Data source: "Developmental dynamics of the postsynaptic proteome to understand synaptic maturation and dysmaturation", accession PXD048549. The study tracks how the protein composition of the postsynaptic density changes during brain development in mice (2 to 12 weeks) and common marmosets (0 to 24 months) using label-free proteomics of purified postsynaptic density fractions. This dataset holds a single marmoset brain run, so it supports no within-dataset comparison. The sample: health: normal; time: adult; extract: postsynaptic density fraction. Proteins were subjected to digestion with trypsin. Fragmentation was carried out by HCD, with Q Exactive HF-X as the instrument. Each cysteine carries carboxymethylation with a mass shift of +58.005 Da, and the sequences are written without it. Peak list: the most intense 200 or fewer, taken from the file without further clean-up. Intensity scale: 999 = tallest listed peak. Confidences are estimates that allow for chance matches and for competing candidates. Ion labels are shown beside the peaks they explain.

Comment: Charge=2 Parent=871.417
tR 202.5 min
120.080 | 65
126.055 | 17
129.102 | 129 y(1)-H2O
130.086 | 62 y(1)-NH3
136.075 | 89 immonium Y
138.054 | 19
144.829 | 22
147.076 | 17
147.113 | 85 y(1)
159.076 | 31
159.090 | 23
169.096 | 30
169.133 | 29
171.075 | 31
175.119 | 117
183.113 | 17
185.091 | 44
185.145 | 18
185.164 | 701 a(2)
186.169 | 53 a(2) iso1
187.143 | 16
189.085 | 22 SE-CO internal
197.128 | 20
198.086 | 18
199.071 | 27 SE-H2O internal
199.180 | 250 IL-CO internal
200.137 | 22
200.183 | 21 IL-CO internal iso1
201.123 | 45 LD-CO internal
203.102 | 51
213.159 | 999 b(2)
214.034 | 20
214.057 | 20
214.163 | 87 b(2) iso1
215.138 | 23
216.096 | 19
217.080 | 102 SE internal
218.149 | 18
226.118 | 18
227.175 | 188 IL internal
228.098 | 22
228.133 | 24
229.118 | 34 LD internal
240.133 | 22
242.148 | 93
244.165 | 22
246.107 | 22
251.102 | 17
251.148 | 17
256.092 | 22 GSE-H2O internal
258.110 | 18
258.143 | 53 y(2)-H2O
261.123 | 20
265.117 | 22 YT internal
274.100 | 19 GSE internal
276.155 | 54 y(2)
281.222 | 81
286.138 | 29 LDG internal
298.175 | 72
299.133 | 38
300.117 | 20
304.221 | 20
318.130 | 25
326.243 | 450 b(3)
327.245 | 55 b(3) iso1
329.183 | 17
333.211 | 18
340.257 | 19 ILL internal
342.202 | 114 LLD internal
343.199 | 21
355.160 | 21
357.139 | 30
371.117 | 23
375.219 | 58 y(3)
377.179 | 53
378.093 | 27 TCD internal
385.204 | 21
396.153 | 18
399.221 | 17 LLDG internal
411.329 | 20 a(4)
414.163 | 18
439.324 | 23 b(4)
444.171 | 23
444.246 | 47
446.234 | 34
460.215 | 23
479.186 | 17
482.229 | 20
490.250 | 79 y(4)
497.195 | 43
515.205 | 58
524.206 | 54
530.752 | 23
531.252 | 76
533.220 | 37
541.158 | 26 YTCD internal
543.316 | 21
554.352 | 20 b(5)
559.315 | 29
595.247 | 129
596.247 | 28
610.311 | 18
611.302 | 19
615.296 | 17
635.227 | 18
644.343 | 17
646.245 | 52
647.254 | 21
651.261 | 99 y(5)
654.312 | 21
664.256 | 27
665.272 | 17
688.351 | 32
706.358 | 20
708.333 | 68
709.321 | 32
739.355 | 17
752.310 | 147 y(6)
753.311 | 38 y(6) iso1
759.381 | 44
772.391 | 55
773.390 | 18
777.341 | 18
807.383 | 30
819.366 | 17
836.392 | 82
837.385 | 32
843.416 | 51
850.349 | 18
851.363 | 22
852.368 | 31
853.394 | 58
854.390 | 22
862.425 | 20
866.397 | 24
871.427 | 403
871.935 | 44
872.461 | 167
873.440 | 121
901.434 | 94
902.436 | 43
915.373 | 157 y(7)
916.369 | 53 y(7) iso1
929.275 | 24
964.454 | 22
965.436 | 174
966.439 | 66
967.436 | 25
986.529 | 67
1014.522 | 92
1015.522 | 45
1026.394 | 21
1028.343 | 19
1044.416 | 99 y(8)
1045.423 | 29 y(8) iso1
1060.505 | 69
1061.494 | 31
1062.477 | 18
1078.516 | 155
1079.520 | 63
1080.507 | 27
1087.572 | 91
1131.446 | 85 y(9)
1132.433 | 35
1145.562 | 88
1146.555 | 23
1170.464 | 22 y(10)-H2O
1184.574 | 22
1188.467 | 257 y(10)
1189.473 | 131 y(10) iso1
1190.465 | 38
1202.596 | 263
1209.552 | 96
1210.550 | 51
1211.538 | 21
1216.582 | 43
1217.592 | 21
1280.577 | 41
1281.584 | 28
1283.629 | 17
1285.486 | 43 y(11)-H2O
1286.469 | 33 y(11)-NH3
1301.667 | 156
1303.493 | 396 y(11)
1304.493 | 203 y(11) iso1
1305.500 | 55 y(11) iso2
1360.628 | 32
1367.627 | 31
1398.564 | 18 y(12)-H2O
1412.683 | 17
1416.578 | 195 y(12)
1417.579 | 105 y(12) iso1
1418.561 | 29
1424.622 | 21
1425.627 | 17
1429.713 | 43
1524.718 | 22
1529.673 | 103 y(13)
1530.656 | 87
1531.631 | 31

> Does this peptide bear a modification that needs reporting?
No modification to report.

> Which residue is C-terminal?
The residue is lysine (K).

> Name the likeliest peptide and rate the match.
VILLDGSEYTCDVEK
How sure: 0.99

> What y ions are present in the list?
y1, y2, y3, y4, y5, y6, y7, y8, y9, y10, y11, y12 and y13.

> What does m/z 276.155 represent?
Identity of m/z 276.155: y(2) - the last 2 residues (EK), charge 1+.

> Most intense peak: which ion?
Assignment for m/z 213.159: b(2), i.e. the first 2 residues (VI), charge 1+.

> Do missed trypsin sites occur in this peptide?
It has none.